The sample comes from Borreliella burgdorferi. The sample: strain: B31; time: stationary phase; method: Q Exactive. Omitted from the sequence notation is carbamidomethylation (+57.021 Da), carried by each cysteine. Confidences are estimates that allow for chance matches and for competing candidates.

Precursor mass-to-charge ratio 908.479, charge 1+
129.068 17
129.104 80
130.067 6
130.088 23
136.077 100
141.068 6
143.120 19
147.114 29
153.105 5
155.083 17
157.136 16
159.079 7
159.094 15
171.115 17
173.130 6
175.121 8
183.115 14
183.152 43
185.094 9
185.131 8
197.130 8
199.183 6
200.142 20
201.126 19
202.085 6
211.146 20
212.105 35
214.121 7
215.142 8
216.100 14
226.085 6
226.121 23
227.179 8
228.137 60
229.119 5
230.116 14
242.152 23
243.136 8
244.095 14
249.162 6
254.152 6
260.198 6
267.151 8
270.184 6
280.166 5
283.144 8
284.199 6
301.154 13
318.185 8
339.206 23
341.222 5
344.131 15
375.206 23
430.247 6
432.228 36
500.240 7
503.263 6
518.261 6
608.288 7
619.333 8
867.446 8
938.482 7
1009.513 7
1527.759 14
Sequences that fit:
  [+42.0106]-KGFQGAMK | 99%
Modifications: acetylation on the N-terminus
Formula: C40H65N11O11S
Order not fixed by the main ion series: G5-M7
Fragment annotation:
129.068 17 ?
129.104 80 y1-H2O
130.067 6 ?
130.088 23 ?
136.077 100 ?
141.068 6 ?
143.120 19 a1
147.114 29 y1
153.105 5 ?
155.083 17 ?
157.136 16 ?
159.079 7 ?
159.094 15 ?
171.115 17 b1
173.130 6 ?
175.121 8 ?
183.115 14 ?
183.152 43 ?
185.094 9 ?
185.131 8 ?
197.130 8 ?
199.183 6 ?
200.142 20 a2
201.126 19 ?
202.085 6 ?
211.146 20 ?
212.105 35 ?
214.121 7 ?
215.142 8 ?
216.100 14 ?
226.085 6 ?
226.121 23 ?
227.179 8 ?
228.137 60 b2
229.119 5 ?
230.116 14 ?
242.152 23 ?
243.136 8 ?
244.095 14 ?
249.162 6 ?
254.152 6 ?
260.198 6 ?
267.151 8 ?
270.184 6 ?
280.166 5 ?
283.144 8 ?
284.199 6 ?
301.154 13 ?
318.185 8 ?
339.206 23 ?
341.222 5 ?
344.131 15 ?
375.206 23 b3
430.247 6 ?
432.228 36 ?
500.240 7 ?
503.263 6 b4
518.261 6 ?
608.288 7 ?
619.333 8 ?
867.446 8 ?
938.482 7 ?
1009.513 7 ?
1527.759 14 ?